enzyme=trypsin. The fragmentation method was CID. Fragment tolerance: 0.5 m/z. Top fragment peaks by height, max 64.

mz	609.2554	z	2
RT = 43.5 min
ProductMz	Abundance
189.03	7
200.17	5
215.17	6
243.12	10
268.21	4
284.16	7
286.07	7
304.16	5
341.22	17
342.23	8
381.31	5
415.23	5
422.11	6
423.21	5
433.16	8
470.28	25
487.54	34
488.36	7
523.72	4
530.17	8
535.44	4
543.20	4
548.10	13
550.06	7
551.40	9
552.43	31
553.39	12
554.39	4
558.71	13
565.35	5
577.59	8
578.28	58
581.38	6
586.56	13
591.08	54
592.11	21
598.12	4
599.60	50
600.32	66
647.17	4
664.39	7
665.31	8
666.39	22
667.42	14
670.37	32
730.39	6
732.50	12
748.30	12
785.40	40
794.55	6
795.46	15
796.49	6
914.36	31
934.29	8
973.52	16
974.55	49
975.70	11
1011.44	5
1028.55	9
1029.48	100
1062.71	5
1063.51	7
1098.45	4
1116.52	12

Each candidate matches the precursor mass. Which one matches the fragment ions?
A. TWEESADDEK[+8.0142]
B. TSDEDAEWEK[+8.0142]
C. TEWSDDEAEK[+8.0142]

Answer: B

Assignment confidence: confident
Fragment assignments: 284.16 -> y2, 470.28 -> y3, 670.37 -> y5, 785.40 -> y6, 914.36 -> y7, 1029.48 -> y8, 1116.52 -> y9, 558.71 -> y9²⁺, 189.03 -> b2, 304.16 -> b3, 433.16 -> b4, 548.10 -> b5, 748.30 -> b7, 934.29 -> b8, 1063.51 -> b9, 581.38 -> y4-H2O, 1011.44 -> y8-H2O, 1098.45 -> y9-H2O, 286.07 -> b3-H2O, 415.23 -> b4-H2O, 530.17 -> b5-H2O, 730.39 -> b7-H2O, 600.32 -> parent-H2O²⁺